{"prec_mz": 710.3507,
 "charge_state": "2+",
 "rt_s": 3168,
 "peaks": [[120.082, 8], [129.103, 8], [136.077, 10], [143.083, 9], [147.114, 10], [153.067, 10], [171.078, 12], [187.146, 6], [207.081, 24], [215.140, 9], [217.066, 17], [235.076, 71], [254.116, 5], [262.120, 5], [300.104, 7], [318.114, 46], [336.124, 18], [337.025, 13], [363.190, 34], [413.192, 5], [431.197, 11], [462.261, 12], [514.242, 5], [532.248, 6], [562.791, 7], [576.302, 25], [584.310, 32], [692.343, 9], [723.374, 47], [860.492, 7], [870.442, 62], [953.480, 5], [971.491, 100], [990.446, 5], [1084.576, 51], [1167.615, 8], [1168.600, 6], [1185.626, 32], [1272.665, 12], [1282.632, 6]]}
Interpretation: M[Oxidation]STLTFFNVSEK
Est. probability: 99%
Alternatives: -
Chemical formula: C63H98N14O21S
Precursor error: +8.2 ppm
Share of listed intensity explained: 87%
Protein: Opioid-binding protein/cell adhesion molecule (OPCML, Q14982)
Position in protein: 278-289
Protein's organism: Homo sapiens
Residues the ladder does not order: S10-E11
What each peak is: 971.491 y8; 235.076 b2; 870.442 y7; 1084.576 y9; 723.374 y6; 318.114 b3-18; 363.190 y3; 1185.626 y10; 584.310 y10-18^2; 576.302 y5; 207.081 a2; 336.124 b3; 217.066 b2-18; 462.261 y4; 1272.665 y11; 171.078 b2-64; 431.197 b4-18; 147.114 y1; 215.140 internal-TL; 120.082 imm(F); 129.103 y1-18; 1167.615 y10-18; 187.146 internal-TL-28; 532.248 b5-18; 1168.600 y10-17; 953.480 y8-18; 262.120 internal-FN

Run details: Organism: Homo sapiens. enzyme=trypsin. Spectra were acquired by HCD fragmentation.